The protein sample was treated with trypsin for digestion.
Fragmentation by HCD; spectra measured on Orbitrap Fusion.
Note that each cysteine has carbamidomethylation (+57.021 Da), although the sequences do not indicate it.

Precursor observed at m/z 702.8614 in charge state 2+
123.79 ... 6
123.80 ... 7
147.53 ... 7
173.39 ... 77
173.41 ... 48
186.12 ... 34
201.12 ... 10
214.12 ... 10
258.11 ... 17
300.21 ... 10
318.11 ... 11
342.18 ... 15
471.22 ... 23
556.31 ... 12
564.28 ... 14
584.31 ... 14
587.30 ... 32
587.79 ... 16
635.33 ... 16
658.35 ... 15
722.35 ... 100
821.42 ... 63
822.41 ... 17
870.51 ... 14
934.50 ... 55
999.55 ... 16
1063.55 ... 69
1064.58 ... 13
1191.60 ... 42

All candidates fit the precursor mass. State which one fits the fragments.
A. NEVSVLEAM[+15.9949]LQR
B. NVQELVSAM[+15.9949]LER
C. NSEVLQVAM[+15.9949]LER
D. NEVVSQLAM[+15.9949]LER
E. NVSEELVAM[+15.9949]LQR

Selected: B, NVQELVSAM[+15.9949]LER. Series b and y, matched ions: 0 for A, 11 for B, 2 for C, 2 for D and 2 for E.

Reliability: 99%
Labelled peaks: a2 = 186.12; b2 = 214.12; int QE = 258.11; b3 = 342.18; b4 = 471.22; a5 = 556.31; y4 = 564.28; b5 = 584.31; y10-H2O(2+) = 587.30; y10-NH3(2+) = 587.79; y5 = 635.33; y6-CH4SO = 658.35; y6 = 722.35; y7 = 821.42; y8-CH4SO = 870.51; y8 = 934.50; y9-CH4SO = 999.55; y9 = 1063.55; y10 = 1191.60